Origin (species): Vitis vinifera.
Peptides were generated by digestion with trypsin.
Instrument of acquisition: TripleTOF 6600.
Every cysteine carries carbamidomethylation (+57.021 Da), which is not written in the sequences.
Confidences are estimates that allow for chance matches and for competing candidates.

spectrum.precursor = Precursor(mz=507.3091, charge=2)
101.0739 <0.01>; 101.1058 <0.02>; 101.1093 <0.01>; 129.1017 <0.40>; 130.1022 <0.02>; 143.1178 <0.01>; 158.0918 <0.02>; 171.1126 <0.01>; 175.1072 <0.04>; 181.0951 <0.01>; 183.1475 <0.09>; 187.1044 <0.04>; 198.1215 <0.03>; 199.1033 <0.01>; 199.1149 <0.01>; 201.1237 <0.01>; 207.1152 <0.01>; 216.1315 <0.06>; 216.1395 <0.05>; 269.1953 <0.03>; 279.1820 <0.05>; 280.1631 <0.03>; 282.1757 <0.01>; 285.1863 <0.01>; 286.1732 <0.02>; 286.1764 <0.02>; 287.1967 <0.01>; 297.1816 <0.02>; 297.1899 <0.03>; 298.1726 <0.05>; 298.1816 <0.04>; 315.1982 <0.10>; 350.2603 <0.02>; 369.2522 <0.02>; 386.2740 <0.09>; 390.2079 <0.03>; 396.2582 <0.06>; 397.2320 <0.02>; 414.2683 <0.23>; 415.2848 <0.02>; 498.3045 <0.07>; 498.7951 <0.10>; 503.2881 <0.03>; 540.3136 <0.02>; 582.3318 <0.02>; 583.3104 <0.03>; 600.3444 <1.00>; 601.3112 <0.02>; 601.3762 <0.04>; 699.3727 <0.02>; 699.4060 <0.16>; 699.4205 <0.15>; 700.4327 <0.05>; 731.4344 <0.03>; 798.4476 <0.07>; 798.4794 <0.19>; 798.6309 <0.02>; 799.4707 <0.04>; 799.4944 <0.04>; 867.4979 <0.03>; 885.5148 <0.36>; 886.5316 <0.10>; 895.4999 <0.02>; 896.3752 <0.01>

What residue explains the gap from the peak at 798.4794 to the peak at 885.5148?
The gap comes to 87.0354. The residue that fits is serine (S), residue mass 87.0320.

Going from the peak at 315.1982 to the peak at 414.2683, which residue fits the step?
The gap is 99.0701, which matches valine (V), residue mass 99.0684.

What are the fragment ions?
[(101.1058, "a1"), (158.0918, "y1-NH3"), (187.1044, "int SV"), (198.1215, "b2-H2O"), (199.1033, "b2-NH3"), (216.1315, "b2"), (282.1757, "int PIA"), (286.1732, "int SVV"), (297.1899, "b3-H2O"), (298.1726, "b3-NH3"), (315.1982, "b3"), (386.2740, "a4"), (390.2079, "y4"), (396.2582, "b4-H2O"), (397.2320, "b4-NH3"), (414.2683, "b4"), (498.3045, "p-H2O^2"), (498.7951, "p-NH3^2"), (503.2881, "y5"), (582.3318, "y6-H2O"), (583.3104, "y6-NH3"), (600.3444, "y6"), (699.4205, "y7"), (700.4327, "y7 iso1"), (798.4794, "y8"), (799.4707, "y8 iso1"), (799.4944, "y8 iso1"), (867.4979, "y9-H2O"), (885.5148, "y9"), (886.5316, "y9 iso1")]

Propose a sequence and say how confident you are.
1) KSVVPIASGR: 99%

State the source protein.
Peptidase A1 domain-containing protein (VitviT2T_020228, A0ABY9D3Q3), residues 84 to 93 (shared; other genes: 3).

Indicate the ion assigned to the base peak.
m/z 600.3444 is due to y6, that is, the last 6 residues (PIASGR), charge 1+.